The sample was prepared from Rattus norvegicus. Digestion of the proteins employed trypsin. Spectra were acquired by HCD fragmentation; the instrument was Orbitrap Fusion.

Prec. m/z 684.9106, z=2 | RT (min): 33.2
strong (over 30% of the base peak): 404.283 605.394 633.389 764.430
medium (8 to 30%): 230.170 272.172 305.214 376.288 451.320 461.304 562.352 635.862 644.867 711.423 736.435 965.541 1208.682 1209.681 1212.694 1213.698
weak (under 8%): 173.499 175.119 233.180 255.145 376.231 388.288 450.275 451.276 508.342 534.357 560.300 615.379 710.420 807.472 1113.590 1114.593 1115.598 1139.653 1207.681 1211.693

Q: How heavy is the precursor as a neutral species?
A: 1367.807 Da, i.e. (m/z − 1.00728) × 2.

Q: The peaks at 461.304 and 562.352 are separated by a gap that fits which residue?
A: The gap is 101.048, which matches threonine (T), residue mass 101.048.

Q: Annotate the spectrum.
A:
* 451.32 = y(1)
* 508.34 = y(2)
* 605.39 = y(3)
* 736.44 = y(4)
* 807.47 = y(5)
* 965.54 = y(7)
* 404.28 = b(1)
* 461.30 = b(2)
* 562.35 = b(3)
* 633.39 = b(4)
* 764.43 = b(5)
* 615.38 = b(4)-H2O
* 376.29 = a(1)
* 534.36 = a(3)
* 305.21 = tag ion

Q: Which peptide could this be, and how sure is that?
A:
* [TMTpro]-VGTAMPGK[TMTpro] (confidence 0.99)

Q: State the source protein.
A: 1,4-alpha-glucan branching enzyme (Gbe1, A0A0G2JTB2), residues 663 to 670.